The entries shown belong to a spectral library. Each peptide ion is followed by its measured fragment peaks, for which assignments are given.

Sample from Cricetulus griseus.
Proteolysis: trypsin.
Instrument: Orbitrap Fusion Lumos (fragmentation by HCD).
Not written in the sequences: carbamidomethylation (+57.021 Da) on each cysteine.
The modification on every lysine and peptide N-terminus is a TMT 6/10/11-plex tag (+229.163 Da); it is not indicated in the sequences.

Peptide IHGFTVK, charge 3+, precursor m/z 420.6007
(120.081, 315) = Imm-F
(136.076, 72)
(173.129, 51)
(173.150, 47)
(175.119, 34)
(175.156, 30)
(177.102, 72)
(178.260, 276)
(185.056, 46)
(186.153, 31)
(188.160, 25)
(212.067, 26)
(218.629, 63)
(222.157, 25)
(226.082, 31)
(226.663, 384)
(227.634, 1000)
(229.167, 25)
(230.077, 27)
(230.170, 644) = cleaved tag
(232.626, 59)
(240.660, 517) = b2^2
(241.632, 501)
(245.181, 33)
(247.197, 44)
(248.181, 323)
(255.173, 75)
(262.184, 362)
(263.153, 173)
(269.171, 171) = b3^2
(273.212, 89)
(298.653, 73)
(299.145, 307)
(315.259, 249) = a1
(316.231, 90)
(328.708, 169)
(333.656, 100)
(342.169, 40)
(343.255, 378) = b1
(345.197, 616)
(347.161, 77)
(347.652, 33)
(348.155, 69)
(356.167, 136)
(356.668, 178)
(376.276, 474) = y1
(384.225, 42) = b5-18^2
(384.761, 210)
(398.757, 86)
(452.317, 50) = a2
(454.261, 140)
(464.246, 26)
(475.343, 235) = y2
(480.313, 112) = b2
(482.256, 217)
(499.282, 26)
(537.334, 200) = b3
(576.391, 149) = y3
(597.283, 163)
(614.394, 24)
(656.407, 27)
(684.332, 33)
(711.475, 91)
(712.327, 34)
Confidence: 0.95

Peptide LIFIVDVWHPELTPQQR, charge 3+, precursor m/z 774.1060
(120.081, 131) = Imm-F
(136.076, 79)
(159.092, 361) = Imm-W
(175.119, 188) = y1
(178.262, 285)
(183.149, 45)
(199.108, 56) = internal-TP
(211.144, 50)
(226.119, 73) = internal-PQ
(227.103, 89) = internal-PE
(230.171, 598) = cleaved tag
(235.119, 52) = internal-HP
(248.181, 110)
(315.260, 71) = a1
(343.255, 205) = b1
(344.743, 49)
(354.178, 50) = internal-PQQ
(359.214, 48)
(376.277, 246)
(421.253, 53)
(449.811, 79)
(456.339, 229) = b2
(463.808, 65)
(473.329, 170)
(511.263, 135) = y4-17
(513.336, 73)
(518.310, 86)
(523.345, 56)
(528.290, 153) = y4
(542.851, 64)
(544.287, 67) = y9-18^2
(547.313, 59)
(555.825, 51)
(556.848, 65)
(603.408, 358) = b3
(612.825, 44)
(629.338, 74) = y5
(648.344, 46)
(687.896, 285)
(715.421, 55)
(716.492, 364) = b4
(728.415, 84)
(737.430, 89)
(742.422, 169) = y6
(815.561, 150) = b5
(824.452, 45)
(841.500, 91)
(846.440, 57)
(860.467, 62)
(871.465, 114) = y7
(883.482, 46)
(924.492, 76)
(930.587, 890) = b6
(951.495, 57) = y8-17
(959.522, 55)
(968.517, 1000) = y8
(996.566, 55)
(1001.661, 45) = a7
(1029.656, 313) = b7
(1069.612, 45)
(1087.583, 84)
(1093.617, 131)
(1105.576, 136) = y9
(1140.649, 58)
Confidence: 0.99